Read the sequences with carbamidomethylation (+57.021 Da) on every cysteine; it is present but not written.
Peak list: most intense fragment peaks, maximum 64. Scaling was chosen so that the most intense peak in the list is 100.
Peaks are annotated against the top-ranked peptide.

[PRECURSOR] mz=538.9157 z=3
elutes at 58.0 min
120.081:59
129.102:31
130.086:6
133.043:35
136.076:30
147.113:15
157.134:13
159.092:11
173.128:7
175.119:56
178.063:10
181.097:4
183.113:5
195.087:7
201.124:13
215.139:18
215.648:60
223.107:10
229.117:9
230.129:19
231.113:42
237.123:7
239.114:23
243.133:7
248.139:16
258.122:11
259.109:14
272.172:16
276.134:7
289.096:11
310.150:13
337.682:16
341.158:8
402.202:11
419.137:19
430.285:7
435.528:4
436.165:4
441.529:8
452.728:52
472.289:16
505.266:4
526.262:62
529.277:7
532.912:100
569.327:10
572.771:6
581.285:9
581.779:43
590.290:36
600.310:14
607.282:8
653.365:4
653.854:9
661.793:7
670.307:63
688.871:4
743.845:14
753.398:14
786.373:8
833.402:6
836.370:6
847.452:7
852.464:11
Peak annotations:
175.119 y1 +R
430.285 y3 +VR
215.648 y3++
337.682 y5++ +ED
402.202 y6++ +E
452.728 y7++ +T
526.262 y8++ +F
590.290 y9++ +Q
670.307 y10++ +C
743.845 y11++ +F
276.134 b2 +QF
436.165 b3 +C
786.373 y6-NH3
581.285 y9-H2O++
581.779 y9-NH3++
661.793 y10-NH3++
258.122 b2-H2O
259.109 b2-NH3
419.137 b3-NH3
248.139 a2
532.912 prec-H2O+++
289.096 int. CQ
120.081 immonium F
133.043 immonium C(cam)
Best match: QFCQFTEEDVRR
Conf.: very strong, 99%
Lower-ranked matches: none
Formula: C68H103N21O23S
Error: -0.2 ppm
Matched intensity: 61%
Backbone bonds with an ion: 9 of 11
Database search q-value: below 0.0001
Protein match: 2'-phosphotransferase (NEMVEDRAFT_v1g83186, A7RIZ2)
Protein positions: 39-50
Order not shown by the fragments: E8-D9, V10-R11

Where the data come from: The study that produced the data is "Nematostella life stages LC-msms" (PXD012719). Sample from Nematostella vectensis. Protease used: trypsin. Spectra were acquired by HCD fragmentation; the instrument was Q Exactive.